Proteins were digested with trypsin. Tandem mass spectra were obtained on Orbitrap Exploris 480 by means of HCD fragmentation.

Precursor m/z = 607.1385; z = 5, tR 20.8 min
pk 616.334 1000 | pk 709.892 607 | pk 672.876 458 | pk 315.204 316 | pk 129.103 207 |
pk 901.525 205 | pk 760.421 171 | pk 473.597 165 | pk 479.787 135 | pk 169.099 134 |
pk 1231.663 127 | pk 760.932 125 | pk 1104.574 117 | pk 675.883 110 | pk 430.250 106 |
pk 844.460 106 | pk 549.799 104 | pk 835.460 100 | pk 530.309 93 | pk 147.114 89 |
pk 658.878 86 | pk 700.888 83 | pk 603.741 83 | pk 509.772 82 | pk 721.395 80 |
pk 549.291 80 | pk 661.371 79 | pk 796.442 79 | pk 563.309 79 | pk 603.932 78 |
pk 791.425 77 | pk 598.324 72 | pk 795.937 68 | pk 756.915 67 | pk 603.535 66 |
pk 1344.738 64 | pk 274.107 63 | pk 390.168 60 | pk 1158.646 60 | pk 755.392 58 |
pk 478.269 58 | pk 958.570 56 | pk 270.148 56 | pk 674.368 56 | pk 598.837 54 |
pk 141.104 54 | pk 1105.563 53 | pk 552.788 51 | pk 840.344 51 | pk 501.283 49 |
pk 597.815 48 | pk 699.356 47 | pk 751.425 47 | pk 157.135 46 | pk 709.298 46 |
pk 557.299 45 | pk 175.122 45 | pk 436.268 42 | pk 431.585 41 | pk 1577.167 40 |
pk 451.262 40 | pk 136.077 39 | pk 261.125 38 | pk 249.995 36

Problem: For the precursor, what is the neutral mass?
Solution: 3030.656 Da = 5 × (m/z − 1.00728).

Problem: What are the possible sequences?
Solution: VNHVRGPVVTGDLPATPYEKPFVKDPAK - very high

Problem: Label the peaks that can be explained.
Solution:
* 147.114 = y1 +K
* 315.204 = y3 +PA
* 901.525 = y8
* 451.262 = y8++
* 1158.646 = y10 +EK
* 661.371 = y11++ +Y
* 709.892 = y12++ +P
* 473.597 = y12+++
* 795.937 = y14++ +AT
* 844.460 = y15++ +P
* 563.309 = y15+++
* 760.421 = b7
* 430.250 = b8++ +V
* 958.570 = b9 +V
* 479.787 = b9++
* 530.309 = b10++ +T
* 1231.663 = b12 +GD
* 616.334 = b12++
* 1344.738 = b13 +L
* 672.876 = b13++
* 721.395 = b14++ +P
* 756.915 = b15++ +A
* 129.103 = y1-H2O
* 700.888 = y12-H2O++
* 835.460 = y15-H2O++
* 603.535 = prec-H2O^5
* 141.104 = internal PA-CO
* 169.099 = internal PA
* 261.125 = internal PY
* 270.148 = internal PAT
* 274.107 = internal TGD
* 390.168 = internal PYE
* 136.077 = imm(Y)
* 603.741 = prec-H2O^5 13C
* 796.442 = y14++ 13C

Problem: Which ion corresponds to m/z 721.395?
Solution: The peak at m/z 721.395 comes from b14++, that is, the first 14 residues (VNHVRGPVVTGDLP), charge 2+.